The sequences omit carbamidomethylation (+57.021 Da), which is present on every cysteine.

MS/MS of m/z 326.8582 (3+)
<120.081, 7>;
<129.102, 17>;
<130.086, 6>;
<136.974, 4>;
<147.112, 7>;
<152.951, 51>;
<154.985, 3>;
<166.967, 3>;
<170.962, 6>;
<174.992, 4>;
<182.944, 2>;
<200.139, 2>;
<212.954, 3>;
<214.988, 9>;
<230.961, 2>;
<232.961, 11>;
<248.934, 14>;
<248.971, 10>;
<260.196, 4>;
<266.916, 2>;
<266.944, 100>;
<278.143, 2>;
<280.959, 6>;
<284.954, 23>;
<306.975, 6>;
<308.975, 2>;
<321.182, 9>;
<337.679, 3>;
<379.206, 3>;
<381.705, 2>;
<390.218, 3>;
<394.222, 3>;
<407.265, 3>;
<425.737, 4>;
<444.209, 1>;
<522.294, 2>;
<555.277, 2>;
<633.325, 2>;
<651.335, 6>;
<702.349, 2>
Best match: KAKEDFLK
Assignment confidence: confident, 99%
PTMs: none | Chemical formula: C45H75N11O13 | Theoretical neutral mass: 977.5546 Da | Mass error: -1.8 ppm | Explained intensity: 23% | Bond coverage: 7 of 7 | Stretches of unproven order: none
Ions assigned:
* 120.081 = imm(F)
* 129.102 = y1-H2O
* 130.086 = y1-NH3
* 147.112 = y1
* 200.139 = b2
* 260.196 = y2
* 278.143 = b5-NH3²⁺
* 321.182 = prec-NH3³⁺
* 381.705 = y6-NH3²⁺
* 390.218 = y6²⁺
* 407.265 = y3
* 425.737 = y7²⁺
* 522.294 = y4
* 555.277 = b5-NH3
* 633.325 = y5-H2O
* 651.335 = y5
* 702.349 = b6-NH3

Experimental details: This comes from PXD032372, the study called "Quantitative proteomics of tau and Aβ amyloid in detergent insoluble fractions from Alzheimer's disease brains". Species sampled: Homo sapiens. Sample conditions: material: frontal cortex; clinical group: Alzheimer's disease. Digestion of the proteins employed Lys-N. Note that the data were acquired on Orbitrap Eclipse with HCD fragmentation.